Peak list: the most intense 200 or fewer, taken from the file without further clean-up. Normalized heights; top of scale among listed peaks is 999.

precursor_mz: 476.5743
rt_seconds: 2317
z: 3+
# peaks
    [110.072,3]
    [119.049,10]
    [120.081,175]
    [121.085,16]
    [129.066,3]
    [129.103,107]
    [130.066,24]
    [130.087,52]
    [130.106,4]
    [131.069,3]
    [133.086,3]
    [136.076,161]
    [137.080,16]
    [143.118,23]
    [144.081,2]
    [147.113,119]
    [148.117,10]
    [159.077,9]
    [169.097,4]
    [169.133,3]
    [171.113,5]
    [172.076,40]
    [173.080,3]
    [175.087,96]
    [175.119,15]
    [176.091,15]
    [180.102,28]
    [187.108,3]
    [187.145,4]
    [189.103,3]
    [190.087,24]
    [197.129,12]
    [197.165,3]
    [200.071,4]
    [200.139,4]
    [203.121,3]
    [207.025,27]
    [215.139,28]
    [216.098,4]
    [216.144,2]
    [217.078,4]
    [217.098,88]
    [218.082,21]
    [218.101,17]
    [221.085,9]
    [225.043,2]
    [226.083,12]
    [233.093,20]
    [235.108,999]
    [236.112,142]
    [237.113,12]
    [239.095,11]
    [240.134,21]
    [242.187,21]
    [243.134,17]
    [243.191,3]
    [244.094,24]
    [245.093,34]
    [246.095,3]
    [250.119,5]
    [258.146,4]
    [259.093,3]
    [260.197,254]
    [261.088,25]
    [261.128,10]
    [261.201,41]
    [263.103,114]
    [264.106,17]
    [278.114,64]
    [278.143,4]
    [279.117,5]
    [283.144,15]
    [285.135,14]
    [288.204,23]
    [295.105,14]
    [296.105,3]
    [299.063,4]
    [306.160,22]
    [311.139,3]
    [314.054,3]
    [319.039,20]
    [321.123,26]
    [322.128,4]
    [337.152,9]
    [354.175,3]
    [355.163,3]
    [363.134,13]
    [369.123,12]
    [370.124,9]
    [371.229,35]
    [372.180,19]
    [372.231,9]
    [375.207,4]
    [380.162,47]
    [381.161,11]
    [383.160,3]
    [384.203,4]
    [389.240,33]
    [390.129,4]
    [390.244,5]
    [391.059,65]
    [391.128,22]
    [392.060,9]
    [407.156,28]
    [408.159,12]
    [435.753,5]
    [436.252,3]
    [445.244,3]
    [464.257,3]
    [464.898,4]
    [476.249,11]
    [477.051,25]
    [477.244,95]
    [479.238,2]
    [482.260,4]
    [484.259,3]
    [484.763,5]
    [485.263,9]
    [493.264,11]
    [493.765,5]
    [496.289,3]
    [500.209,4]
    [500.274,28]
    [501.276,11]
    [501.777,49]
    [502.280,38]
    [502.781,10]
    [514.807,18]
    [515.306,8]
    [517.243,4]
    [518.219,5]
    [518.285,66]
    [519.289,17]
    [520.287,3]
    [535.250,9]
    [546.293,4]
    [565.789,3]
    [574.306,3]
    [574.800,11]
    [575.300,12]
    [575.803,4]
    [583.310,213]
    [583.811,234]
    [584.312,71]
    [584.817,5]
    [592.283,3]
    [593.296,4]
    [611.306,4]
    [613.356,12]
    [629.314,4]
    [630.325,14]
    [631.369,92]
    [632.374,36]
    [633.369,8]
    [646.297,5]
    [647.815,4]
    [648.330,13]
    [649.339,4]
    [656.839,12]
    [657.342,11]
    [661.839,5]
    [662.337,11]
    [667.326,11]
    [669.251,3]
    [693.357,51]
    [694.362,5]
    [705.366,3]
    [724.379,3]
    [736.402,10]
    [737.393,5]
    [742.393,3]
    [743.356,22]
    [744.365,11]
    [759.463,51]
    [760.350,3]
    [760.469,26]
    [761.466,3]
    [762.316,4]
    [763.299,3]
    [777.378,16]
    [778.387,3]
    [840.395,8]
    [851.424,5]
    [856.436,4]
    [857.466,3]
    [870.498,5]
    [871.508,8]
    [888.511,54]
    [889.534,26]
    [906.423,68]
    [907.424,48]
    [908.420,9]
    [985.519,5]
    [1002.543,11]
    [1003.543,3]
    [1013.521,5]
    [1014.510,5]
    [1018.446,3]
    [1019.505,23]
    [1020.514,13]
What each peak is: 120.081 = immonium F; 121.085 = immonium F isotope; 129.103 = y_1-H2O; 130.087 = y_1-NH3; 130.106 = y_1-H2O isotope; 136.076 = immonium Y; 137.080 = immonium Y isotope; 147.113 = y_1; 148.117 = y_1 isotope; 215.139 = internal-LE-CO; 216.098 = internal-NE-CO; 216.144 = internal-LE-CO isotope; 226.083 = internal-NE-H2O; 235.108 = a_2; 236.112 = a_2 isotope; 237.113 = a_2 2nd isotope; 240.134 = internal-EK-H2O; 242.187 = y_2-H2O; 243.134 = internal-LE; 243.191 = y_2-H2O isotope; 244.094 = internal-NE; 245.093 = b_2-H2O; 246.095 = b_2-H2O isotope; 250.119 = internal-YN-CO; 258.146 = internal-EK; 259.093 = internal-EE; 260.197 = y_2; 261.201 = y_2 isotope; 263.103 = b_2; 264.106 = b_2 isotope; 278.114 = internal-YN; 279.117 = internal-YN isotope; 283.144 = internal-FY-CO; 311.139 = internal-FY; 371.229 = y_3-H2O; 372.180 = internal-LEE; 372.231 = y_3-H2O isotope; 389.240 = y_3; 390.244 = y_3 isotope; 407.156 = internal-YNE; 408.159 = internal-YNE isotope; 435.753 = y_7-H2O^2+; 436.252 = y_7-H2O^2+ isotope; 485.263 = internal-LEEI; 493.264 = y_8-NH3^2+; 493.765 = y_8-NH3^2+ isotope; 500.274 = y_4-H2O; 501.276 = y_4-H2O isotope; 501.777 = y_8^2+; 502.280 = y_8^2+ isotope; 502.781 = y_8^2+ 2nd isotope; 518.285 = y_4; 519.289 = y_4 isotope; 535.250 = internal-YNEK; 574.306 = y_9-H2O^2+; 574.800 = y_9-NH3^2+; 575.300 = y_9-NH3^2+ isotope; 575.803 = y_9-NH3^2+ 2nd isotope; 583.310 = y_9^2+; 583.811 = y_9^2+ isotope; 584.312 = y_9^2+ 2nd isotope; 584.817 = y_9^2+ 3rd isotope; 613.356 = y_5-H2O; 631.369 = y_5; 632.374 = y_5 isotope; 648.330 = y_10-NH3^2+; 656.839 = y_10^2+; 657.342 = y_10^2+ isotope; 669.251 = b_5; 759.463 = y_6; 760.469 = y_6 isotope; 870.498 = y_7-H2O; 888.511 = y_7; 985.519 = y_8-NH3; 1002.543 = y_8; 1003.543 = y_8 isotope
Likeliest peptide: DFYNEKLEEIK 99%
Formula: C65H98N14O22
Theoretical neutral mass: 1426.6980 Da
Precursor error: +2.1 ppm
Share of listed intensity explained: 70%
From protein: Leucine-rich repeat-containing protein 49 (LRRC49, Q8IUZ0)
Organism: Homo sapiens
Observed mass: 1426.701 Da

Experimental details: Source species: Homo sapiens. Protein digestion was performed with trypsin. Fragmented by HCD.